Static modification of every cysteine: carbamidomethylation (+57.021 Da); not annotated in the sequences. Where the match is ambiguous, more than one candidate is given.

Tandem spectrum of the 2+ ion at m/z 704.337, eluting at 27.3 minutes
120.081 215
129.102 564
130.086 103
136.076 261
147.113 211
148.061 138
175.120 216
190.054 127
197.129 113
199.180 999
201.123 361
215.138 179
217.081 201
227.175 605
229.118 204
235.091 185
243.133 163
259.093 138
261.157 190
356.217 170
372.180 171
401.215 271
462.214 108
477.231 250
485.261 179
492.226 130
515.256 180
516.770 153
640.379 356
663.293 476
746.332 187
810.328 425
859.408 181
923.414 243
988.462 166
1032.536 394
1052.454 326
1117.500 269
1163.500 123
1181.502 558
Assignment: LLEEIM(ox)GESENK
Certainty: 99%
Bonds covered: 8 of 11
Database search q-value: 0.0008
Protein match: RNA helicase (Ddx5, A0A2B4SLQ2)
Organism: Stylophora pistillata
Precursor neutral mass: 1406.659 Da
Order taken from the database: G7-E8, S9-E10
Assignments: 129.102 is y1-H2O | 130.086 is y1-NH3 | 147.113 is y1 | 199.180 is a2 | 215.138 is int. LE-CO | 217.081 is int. ES | 227.175 is b2 | 243.133 is int. LE | 259.093 is int. EE | 261.157 is y2 | 356.217 is b3 | 372.180 is int. LEE | 462.214 is y8^2+ | 477.231 is y4 | 485.261 is b4 | 663.293 is y6 | 746.332 is y7-CH4SO | 810.328 is y7 | 923.414 is y8 | 988.462 is y9-CH4SO | 1052.454 is y9 | 1117.500 is y10-CH4SO | 1163.500 is y10-H2O | 1181.502 is y10

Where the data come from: The biological material was derived from Stylophora pistillata. Sample conditions: material: whole body tissue; treatment: seawater pCO2 ~940 ppm; time: 62 days; medium: seawater at 28 C; method: Q Exactive HF, label-free. Digestion enzyme: trypsin. Dissociation method: HCD.